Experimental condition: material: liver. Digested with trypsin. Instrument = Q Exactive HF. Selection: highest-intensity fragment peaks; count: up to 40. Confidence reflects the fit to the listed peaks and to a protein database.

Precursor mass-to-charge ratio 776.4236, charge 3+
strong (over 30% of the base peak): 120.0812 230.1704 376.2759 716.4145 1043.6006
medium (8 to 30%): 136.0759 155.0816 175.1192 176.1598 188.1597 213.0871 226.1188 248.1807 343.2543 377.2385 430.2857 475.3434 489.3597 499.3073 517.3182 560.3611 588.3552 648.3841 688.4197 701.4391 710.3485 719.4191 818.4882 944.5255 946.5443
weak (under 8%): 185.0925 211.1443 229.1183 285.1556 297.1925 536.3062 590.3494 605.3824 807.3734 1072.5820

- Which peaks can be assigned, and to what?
  * 230.1704 = tag ion
* 716.4145 = b5
* 120.0812 = imm(F)
* 1043.6006 = y11
* 588.3552 = b4
* 226.1188 = internal QP
* 175.1192 = y1
* 944.5255 = b7
* 343.2543 = b1
* 719.4191 = y7
* 517.3182 = b3
* 155.0816 = internal PG
* 430.2857 = b2
* 818.4882 = y8
* 560.3611 = a4
* 499.3073 = b3-H2O
* 648.3841 = y6
* 213.0871 = internal PD
* 946.5443 = y10
* 688.4197 = a5
* 1072.5820 = b8
* 285.1556 = internal AAAA
* 229.1183 = internal LD
* 185.0925 = internal PD-CO

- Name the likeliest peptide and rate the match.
  (tmt)-ISSAQLDQPDPGAVAAAAIFR, secure

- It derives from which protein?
  Triokinase/FMN cyclase (Tkfc, Q8VC30), residues 547 to 567.